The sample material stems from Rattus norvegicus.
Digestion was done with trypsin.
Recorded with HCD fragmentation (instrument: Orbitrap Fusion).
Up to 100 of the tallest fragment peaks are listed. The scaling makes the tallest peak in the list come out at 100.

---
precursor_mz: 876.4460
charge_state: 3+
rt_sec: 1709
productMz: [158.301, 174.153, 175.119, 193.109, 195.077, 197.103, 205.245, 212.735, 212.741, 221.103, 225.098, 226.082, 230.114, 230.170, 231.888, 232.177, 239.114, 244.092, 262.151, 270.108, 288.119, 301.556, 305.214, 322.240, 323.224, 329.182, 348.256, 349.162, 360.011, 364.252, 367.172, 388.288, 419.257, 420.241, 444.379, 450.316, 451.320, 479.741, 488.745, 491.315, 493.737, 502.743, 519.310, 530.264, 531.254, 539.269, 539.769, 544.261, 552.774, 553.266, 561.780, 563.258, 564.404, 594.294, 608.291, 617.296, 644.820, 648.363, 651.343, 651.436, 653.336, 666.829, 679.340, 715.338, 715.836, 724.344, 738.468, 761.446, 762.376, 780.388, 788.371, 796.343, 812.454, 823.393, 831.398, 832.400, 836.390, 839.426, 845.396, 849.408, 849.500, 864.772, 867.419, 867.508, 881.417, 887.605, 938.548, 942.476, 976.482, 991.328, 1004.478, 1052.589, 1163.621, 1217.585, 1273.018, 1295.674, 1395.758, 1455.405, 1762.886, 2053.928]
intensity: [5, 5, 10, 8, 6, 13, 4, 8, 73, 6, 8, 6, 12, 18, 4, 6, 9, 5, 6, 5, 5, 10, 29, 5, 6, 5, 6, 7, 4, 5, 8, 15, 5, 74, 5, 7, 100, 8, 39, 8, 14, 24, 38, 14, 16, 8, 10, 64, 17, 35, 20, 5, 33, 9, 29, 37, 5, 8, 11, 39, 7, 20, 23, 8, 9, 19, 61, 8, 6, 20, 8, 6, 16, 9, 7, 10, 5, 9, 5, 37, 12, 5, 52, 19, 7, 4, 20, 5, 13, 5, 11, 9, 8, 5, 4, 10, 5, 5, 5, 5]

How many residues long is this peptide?
It contains 18 residues.

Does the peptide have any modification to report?
Yep: a TMTpro tag on the N-terminus, carbamidomethylation on C3 and a TMTpro tag on K18.

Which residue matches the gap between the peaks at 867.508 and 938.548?
The peaks are 71.040 apart, matching alanine (A) with residue mass 71.037.

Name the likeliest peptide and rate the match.
[TMTpro]-DVC[Carbamidomethyl]TSHTQVDQNAESSLK[TMTpro]
How sure: 99%
Close rivals: nothing close

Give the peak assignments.
- 197.103: int SH-CO
- 221.103: int HT-H2O
- 225.098: int SH
- 230.114: int TQ
- 239.114: int HT
- 244.092: int DQ
- 270.108: int AES-H2O
- 288.119: int AES
- 305.214: intact tag
- 329.182: int TQV
- 349.162: int HTQ-H2O
- 367.172: int HTQ
- 420.241: b1
- 451.320: y1
- 491.315: a2
- 493.737: b6-H2O^2
- 502.743: b6^2
- 519.310: b2
- 544.261: b7-H2O^2
- 553.266: b7^2
- 564.404: y2
- 608.291: b8-H2O^2
- 617.296: b8^2
- 651.343: a3
- 651.436: y3
- 666.829: b9^2
- 679.340: b3
- 715.338: b10-H2O^2
- 715.836: b10-NH3^2
- 724.344: b10^2
- 738.468: y4
- 762.376: b4-H2O
- 780.388: b4
- 788.371: b11^2
- 836.390: b12-H2O^2
- 839.426: a5
- 845.396: b12^2
- 849.408: b5-H2O
- 849.500: y5-H2O
- 867.419: b5
- 867.508: y5
- 938.548: y6
- 976.482: a6
- 1004.478: b6
- 1052.589: y7
- 1163.621: y8-NH3
- 1295.674: y9

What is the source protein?
Trimethylguanosine synthase (Tgs1, P85107), residues 269 to 286.

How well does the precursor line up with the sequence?
By calculation the m/z is 876.4457, which means an error of +0.3 ppm.